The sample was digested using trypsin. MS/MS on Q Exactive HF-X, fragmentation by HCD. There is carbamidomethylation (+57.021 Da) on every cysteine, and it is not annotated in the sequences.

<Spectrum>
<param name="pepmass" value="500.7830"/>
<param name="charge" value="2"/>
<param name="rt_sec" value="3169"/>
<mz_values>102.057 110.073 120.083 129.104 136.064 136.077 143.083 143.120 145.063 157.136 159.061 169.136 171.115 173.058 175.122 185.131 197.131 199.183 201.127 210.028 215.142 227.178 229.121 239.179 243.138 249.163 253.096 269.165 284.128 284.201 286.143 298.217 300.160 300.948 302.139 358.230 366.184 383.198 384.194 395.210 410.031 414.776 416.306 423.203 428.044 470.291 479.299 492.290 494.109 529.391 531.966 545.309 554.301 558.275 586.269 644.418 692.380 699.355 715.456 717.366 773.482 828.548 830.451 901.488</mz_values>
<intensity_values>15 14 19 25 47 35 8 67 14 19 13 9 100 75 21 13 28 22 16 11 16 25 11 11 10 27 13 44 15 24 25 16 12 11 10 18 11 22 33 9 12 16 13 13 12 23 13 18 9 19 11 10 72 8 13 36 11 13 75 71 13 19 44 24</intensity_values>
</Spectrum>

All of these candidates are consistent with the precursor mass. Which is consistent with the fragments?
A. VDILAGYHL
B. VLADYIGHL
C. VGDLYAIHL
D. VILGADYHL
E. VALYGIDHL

E fits best. Totals of matched b and y ions: 2 for A, 4 for B, 2 for C, 2 for D and 8 for E.

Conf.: 99%
Matched peaks: 110.073 -> H immonium, 136.077 -> Y immonium, 143.120 -> a2, 171.115 -> b2, 269.165 -> y2, 284.201 -> b3, 286.143 -> int GID, 366.184 -> y3-H2O, 384.194 -> y3, 423.203 -> int GIDH, 554.301 -> y5, 699.355 -> y6-H2O, 717.366 -> y6, 830.451 -> y7, 901.488 -> y8